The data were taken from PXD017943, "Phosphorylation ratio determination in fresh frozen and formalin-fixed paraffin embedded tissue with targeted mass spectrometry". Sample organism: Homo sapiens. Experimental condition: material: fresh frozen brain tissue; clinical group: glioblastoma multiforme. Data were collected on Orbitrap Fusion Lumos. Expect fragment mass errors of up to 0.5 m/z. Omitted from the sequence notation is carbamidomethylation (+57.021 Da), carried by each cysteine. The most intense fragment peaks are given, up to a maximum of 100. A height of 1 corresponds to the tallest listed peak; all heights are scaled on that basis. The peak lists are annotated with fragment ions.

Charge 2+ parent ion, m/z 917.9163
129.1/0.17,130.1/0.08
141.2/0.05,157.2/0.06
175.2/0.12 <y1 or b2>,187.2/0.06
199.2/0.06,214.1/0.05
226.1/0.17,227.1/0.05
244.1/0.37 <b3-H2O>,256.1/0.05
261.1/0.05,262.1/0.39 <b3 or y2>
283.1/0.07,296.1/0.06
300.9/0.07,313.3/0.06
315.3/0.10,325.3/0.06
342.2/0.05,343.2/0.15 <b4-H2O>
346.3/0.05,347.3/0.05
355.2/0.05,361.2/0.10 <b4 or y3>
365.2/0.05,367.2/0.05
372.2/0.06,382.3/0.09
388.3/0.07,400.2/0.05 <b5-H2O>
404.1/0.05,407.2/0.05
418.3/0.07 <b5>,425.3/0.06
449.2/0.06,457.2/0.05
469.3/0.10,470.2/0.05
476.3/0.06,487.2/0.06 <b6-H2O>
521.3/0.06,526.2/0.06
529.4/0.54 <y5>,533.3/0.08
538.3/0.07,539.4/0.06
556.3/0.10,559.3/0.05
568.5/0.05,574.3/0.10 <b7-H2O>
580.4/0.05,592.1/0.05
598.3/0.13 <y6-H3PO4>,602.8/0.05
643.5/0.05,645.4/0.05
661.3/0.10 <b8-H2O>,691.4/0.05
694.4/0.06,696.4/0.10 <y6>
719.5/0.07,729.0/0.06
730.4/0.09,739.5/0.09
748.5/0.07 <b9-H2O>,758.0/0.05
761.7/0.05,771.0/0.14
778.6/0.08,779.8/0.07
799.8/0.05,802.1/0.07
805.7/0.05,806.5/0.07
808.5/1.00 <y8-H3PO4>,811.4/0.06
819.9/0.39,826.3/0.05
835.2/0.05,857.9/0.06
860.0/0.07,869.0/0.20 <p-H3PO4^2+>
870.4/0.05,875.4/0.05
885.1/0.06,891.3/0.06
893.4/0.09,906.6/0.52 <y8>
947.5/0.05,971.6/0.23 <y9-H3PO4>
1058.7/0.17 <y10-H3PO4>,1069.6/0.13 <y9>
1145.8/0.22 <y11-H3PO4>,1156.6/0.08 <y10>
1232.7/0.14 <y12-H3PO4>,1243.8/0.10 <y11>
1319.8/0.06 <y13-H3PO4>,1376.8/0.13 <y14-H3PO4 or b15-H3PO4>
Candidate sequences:
- SSSVGSSSSYPIS(ph)PAVSR (confidence 0.80)
- SSSVGSSSSYPISPAVS(ph)R (confidence 0.15)
Taxon: Homo sapiens